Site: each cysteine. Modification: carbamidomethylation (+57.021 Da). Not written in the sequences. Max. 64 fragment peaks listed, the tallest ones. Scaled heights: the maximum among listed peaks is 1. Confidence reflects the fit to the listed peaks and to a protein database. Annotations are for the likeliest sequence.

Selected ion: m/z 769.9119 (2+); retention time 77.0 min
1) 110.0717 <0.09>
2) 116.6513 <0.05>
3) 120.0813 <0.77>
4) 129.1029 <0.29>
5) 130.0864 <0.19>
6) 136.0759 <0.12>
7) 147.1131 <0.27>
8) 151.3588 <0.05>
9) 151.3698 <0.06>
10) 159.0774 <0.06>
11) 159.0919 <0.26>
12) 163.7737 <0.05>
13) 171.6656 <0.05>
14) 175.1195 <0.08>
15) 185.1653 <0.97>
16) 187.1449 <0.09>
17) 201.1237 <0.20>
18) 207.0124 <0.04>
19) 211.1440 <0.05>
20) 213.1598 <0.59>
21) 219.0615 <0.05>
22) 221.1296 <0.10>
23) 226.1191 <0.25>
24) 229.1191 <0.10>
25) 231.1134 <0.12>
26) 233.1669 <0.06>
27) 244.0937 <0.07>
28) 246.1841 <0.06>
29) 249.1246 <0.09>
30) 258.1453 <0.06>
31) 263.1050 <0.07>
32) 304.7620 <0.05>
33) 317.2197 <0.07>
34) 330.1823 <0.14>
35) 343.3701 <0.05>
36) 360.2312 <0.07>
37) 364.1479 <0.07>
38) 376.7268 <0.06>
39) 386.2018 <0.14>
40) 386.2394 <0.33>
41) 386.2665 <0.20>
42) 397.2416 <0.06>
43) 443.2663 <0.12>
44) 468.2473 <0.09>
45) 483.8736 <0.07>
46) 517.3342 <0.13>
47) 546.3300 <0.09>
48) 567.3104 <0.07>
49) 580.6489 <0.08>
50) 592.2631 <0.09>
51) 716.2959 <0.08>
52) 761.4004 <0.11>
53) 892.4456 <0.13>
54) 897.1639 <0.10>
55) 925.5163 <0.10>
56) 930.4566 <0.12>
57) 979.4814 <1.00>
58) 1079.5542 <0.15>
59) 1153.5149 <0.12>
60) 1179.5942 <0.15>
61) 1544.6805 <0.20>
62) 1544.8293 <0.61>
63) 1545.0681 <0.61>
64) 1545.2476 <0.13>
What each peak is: 147.1131 [y1], 246.1841 [y2], 317.2197 [y3], 517.3342 [y5], 761.4004 [y7], 892.4456 [y8], 979.4814 [y9], 1179.5942 [y11], 213.1598 [b2], 360.2312 [b3], 129.1029 [y1-H2O], 130.0864 [y1-NH3], 443.2663 [b4-H2O], 185.1653 [a2], 201.1237 [TV internal], 221.1296 [FT-CO internal], 231.1134 [FT-H2O internal], 249.1246 [FT internal], 120.0813 [imm. F]
Rank 1: VIFTVSMDESLAVK
ID confidence: very strong
Runners-up: none
Modifications: none; Chemical formula: C69H115N15O22S; Monoisotopic mass: 1537.8062 Da; Precursor error: +2.0 ppm; Share of listed intensity explained: 50%; Bonds covered: 9 of 13; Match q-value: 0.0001; Measured neutral mass: 1537.809 Da; Order not fixed by the main ion series: V1-I2, T4-V5, D8-E9, S10-L11

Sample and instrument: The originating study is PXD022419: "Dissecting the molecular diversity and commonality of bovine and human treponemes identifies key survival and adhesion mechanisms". Sample conditions: organism: Treponema phagedenis; material: cell pellet. Digestion protease: trypsin. Data were collected on Q Exactive.